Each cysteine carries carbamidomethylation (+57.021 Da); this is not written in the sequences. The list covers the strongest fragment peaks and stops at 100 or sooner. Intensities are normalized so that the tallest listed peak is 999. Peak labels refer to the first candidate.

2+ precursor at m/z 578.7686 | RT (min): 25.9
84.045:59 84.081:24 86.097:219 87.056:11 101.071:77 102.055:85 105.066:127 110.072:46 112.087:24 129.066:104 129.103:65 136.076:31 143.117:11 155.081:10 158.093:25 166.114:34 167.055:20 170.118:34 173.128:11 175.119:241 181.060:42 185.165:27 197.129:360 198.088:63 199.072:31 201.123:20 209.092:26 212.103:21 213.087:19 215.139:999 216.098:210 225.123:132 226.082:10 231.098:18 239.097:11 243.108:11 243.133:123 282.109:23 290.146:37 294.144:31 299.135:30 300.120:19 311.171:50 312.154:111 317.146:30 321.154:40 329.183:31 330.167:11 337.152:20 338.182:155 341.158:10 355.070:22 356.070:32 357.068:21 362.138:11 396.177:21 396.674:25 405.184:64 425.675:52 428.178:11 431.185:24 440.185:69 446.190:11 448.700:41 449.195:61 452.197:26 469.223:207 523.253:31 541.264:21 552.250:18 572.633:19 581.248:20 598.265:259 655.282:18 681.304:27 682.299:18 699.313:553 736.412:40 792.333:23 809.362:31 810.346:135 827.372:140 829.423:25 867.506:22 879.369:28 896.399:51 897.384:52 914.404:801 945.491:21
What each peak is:
* 175.119 = y1 +R
* 338.182 = y2 +Y
* 469.223 = y3 +M
* 598.265 = y4 +E
* 699.313 = y5 +T
* 827.372 = y6 +Q
* 914.404 = y7 +S
* 243.133 = b2 +EI
* 330.167 = b3 +S
* 158.093 = y1-NH3
* 321.154 = y2-NH3
* 452.197 = y3-NH3
* 681.304 = y5-H2O
* 341.158 = y5-H2O(2+)
* 809.362 = y6-H2O
* 810.346 = y6-NH3
* 405.184 = y6-H2O(2+)
* 896.399 = y7-H2O
* 897.384 = y7-NH3
* 448.700 = y7-H2O(2+)
* 449.195 = y7-NH3(2+)
* 225.123 = b2-H2O
* 312.154 = b3-H2O
* 541.264 = b5-H2O
* 102.055 = a1
* 215.139 = a2
* 173.128 = internal-IS-CO
* 198.088 = internal-SQ-H2O
* 201.123 = internal-IS
* 213.087 = internal-TE-H2O
* 216.098 = internal-SQ
* 231.098 = internal-TE
* 299.135 = internal-SQT-H2O
* 311.171 = internal-ISQ-H2O
* 317.146 = internal-SQT
* 329.183 = internal-ISQ
* 362.138 = internal-TEM
* 446.190 = internal-SQTE
* 84.045 = imm(E-H2O)
* 86.097 = imm(L/I)
* 101.071 = imm(Q)
* 112.087 = imm(R-NH3)
* 136.076 = imm(Y)
Interpretation: EISQTEMYR
Assignment confidence: firm
Alternative assignments: none
PTMs: none
Chemical formula: C48H77N13O18S
Calculated mass: 1155.5230 Da
Intensity explained: 76%
Protein's organism: Frankia alni
Order not fixed by the main ion series: E1-I2

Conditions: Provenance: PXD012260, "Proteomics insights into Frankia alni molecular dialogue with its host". Organism(s): Frankia alni ACN14a. The protease used was trypsin. Mass spectrometer: Q Exactive.